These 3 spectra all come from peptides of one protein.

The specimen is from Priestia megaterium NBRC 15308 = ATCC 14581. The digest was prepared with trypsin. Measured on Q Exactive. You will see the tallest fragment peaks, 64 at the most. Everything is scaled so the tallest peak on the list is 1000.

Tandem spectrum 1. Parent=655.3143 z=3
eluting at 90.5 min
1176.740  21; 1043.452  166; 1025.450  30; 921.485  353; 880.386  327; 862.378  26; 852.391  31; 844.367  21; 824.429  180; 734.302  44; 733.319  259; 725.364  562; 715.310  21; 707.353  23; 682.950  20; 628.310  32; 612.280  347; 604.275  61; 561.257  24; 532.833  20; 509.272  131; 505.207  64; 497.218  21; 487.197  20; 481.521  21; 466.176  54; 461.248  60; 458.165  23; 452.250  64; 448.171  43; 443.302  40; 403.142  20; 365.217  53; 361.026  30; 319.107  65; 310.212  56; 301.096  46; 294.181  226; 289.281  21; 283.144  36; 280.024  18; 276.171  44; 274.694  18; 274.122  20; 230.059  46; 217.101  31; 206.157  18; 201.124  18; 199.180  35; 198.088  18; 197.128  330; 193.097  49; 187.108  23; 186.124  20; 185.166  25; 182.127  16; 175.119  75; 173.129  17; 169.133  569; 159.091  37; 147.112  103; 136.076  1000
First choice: KGTCDVEFYPVICGSAFK, 99%
Annotation:
1176.740  21 n/a; 1043.452  166 b(9); 1025.450  30 n/a; 921.485  353 y(9); 880.386  327 b(8); 862.378  26 b(8)-H2O; 852.391  31 a(8); 844.367  21 n/a; 824.429  180 y(8); 734.302  44 n/a; 733.319  259 b(7); 725.364  562 y(7); 715.310  21 b(7)-H2O; 707.353  23 y(7)-H2O; 682.950  20 n/a; 628.310  32 n/a; 612.280  347 y(6); 604.275  61 b(6); 561.257  24 n/a; 532.833  20 n/a; 509.272  131 y(5); 505.207  64 b(5); 497.218  21 n/a; 487.197  20 b(5)-H2O; 481.521  21 n/a; 466.176  54 n/a; 461.248  60 y(9)²⁺; 458.165  23 n/a; 452.250  64 y(4); 448.171  43 n/a; 443.302  40 n/a; 403.142  20 n/a; 365.217  53 y(3); 361.026  30 n/a; 319.107  65 internal-CGSA; 310.212  56 internal-PVI; 301.096  46 n/a; 294.181  226 y(2); 289.281  21 n/a; 283.144  36 n/a; 280.024  18 n/a; 276.171  44 y(2)-H2O; 274.694  18 n/a; 274.122  20 internal-ICG; 230.059  46 n/a; 217.101  31 internal-IC; 206.157  18 n/a; 201.124  18 n/a; 199.180  35 n/a; 198.088  18 n/a; 197.128  330 internal-PV; 193.097  49 n/a; 187.108  23 n/a; 186.124  20 b(2); 185.166  25 n/a; 182.127  16 n/a; 175.119  75 n/a; 173.129  17 n/a; 169.133  569 internal-PV-CO; 159.091  37 n/a; 147.112  103 y(1); 136.076  1000 imm(Y)

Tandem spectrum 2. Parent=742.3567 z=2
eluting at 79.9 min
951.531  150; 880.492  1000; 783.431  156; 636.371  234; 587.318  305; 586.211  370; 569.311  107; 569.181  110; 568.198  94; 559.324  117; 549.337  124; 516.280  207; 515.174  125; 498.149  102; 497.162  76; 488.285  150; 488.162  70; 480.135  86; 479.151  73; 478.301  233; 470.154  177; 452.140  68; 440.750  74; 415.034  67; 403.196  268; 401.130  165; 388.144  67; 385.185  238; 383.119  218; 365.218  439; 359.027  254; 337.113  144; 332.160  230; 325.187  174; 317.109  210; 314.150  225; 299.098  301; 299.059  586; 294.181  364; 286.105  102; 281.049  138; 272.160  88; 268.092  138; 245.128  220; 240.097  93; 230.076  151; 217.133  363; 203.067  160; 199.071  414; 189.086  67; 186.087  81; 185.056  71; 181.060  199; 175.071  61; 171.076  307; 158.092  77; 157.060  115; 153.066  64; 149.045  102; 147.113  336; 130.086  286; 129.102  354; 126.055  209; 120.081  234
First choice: ESSDNAPFSALAFK, 99%
Annotation:
951.531  150 y(9); 880.492  1000 y(8); 783.431  156 n/a; 636.371  234 y(6); 587.318  305 internal-PFSALA; 586.211  370 b(6)-H2O; 569.311  107 n/a; 569.181  110 n/a; 568.198  94 n/a; 559.324  117 n/a; 549.337  124 y(5); 516.280  207 internal-PFSAL; 515.174  125 b(5)-H2O; 498.149  102 n/a; 497.162  76 n/a; 488.285  150 n/a; 488.162  70 n/a; 480.135  86 n/a; 479.151  73 n/a; 478.301  233 y(4); 470.154  177 n/a; 452.140  68 n/a; 440.750  74 y(8)²⁺; 415.034  67 n/a; 403.196  268 internal-APFS; 401.130  165 b(4)-H2O; 388.144  67 internal-SDNA; 385.185  238 n/a; 383.119  218 n/a; 365.218  439 y(3); 359.027  254 n/a; 337.113  144 n/a; 332.160  230 internal-PFS; 325.187  174 n/a; 317.109  210 internal-SDN; 314.150  225 internal-PFS-H2O; 299.098  301 internal-SDN-H2O; 299.059  586 n/a; 294.181  364 y(2); 286.105  102 b(3)-H2O; 281.049  138 n/a; 272.160  88 internal-SAL; 268.092  138 n/a; 245.128  220 n/a; 240.097  93 n/a; 230.076  151 n/a; 217.133  363 n/a; 203.067  160 n/a; 199.071  414 b(2)-H2O; 189.086  67 a(2); 186.087  81 n/a; 185.056  71 n/a; 181.060  199 n/a; 175.071  61 n/a; 171.076  307 n/a; 158.092  77 n/a; 157.060  115 n/a; 153.066  64 n/a; 149.045  102 n/a; 147.113  336 y(1); 130.086  286 y(1)-NH3; 129.102  354 y(1)-H2O; 126.055  209 n/a; 120.081  234 imm(F)

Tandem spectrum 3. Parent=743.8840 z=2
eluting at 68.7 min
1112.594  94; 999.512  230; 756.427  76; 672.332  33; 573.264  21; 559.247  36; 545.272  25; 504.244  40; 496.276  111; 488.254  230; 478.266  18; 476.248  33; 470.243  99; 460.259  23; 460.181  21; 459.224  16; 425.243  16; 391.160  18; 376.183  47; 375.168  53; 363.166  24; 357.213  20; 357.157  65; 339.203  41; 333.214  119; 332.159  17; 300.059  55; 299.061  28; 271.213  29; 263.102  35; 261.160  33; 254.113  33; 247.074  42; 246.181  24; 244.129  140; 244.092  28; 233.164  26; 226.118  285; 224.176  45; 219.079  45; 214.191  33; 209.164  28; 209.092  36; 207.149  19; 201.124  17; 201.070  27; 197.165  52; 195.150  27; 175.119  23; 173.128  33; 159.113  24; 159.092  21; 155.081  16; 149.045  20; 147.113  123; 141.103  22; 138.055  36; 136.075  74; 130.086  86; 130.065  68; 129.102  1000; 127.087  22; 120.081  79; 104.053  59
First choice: MDKIGADFLYSVK, 99%
Annotation:
1112.594  94 y(10); 999.512  230 y(9); 756.427  76 y(6); 672.332  33 n/a; 573.264  21 n/a; 559.247  36 n/a; 545.272  25 b(5); 504.244  40 n/a; 496.276  111 y(4); 488.254  230 b(4); 478.266  18 y(4)-H2O; 476.248  33 n/a; 470.243  99 b(4)-H2O; 460.259  23 a(4); 460.181  21 n/a; 459.224  16 n/a; 425.243  16 n/a; 391.160  18 internal-GADF; 376.183  47 internal-DFL; 375.168  53 b(3); 363.166  24 n/a; 357.213  20 internal-DKI; 357.157  65 b(3)-H2O; 339.203  41 n/a; 333.214  119 y(3); 332.159  17 n/a; 300.059  55 n/a; 299.061  28 n/a; 271.213  29 n/a; 263.102  35 n/a; 261.160  33 n/a; 254.113  33 n/a; 247.074  42 b(2); 246.181  24 y(2); 244.129  140 n/a; 244.092  28 internal-GAD; 233.164  26 n/a; 226.118  285 n/a; 224.176  45 n/a; 219.079  45 a(2); 214.191  33 n/a; 209.164  28 n/a; 209.092  36 n/a; 207.149  19 n/a; 201.124  17 n/a; 201.070  27 n/a; 197.165  52 n/a; 195.150  27 n/a; 175.119  23 n/a; 173.128  33 n/a; 159.113  24 n/a; 159.092  21 n/a; 155.081  16 n/a; 149.045  20 n/a; 147.113  123 y(1); 141.103  22 n/a; 138.055  36 n/a; 136.075  74 imm(Y); 130.086  86 y(1)-NH3; 130.065  68 n/a; 129.102  1000 y(1)-H2O; 127.087  22 n/a; 120.081  79 imm(F); 104.053  59 imm(M)

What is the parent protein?
Elongation factor G (fusA, A0A0B6ALB8).

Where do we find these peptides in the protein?
MDKIGADFLYSVK (137-149), KGTCDVEFYPVICGSAFK (246-263), ESSDNAPFSALAFK (301-314).

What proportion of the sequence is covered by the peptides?
Covered: 45 of 692 residues = 7%.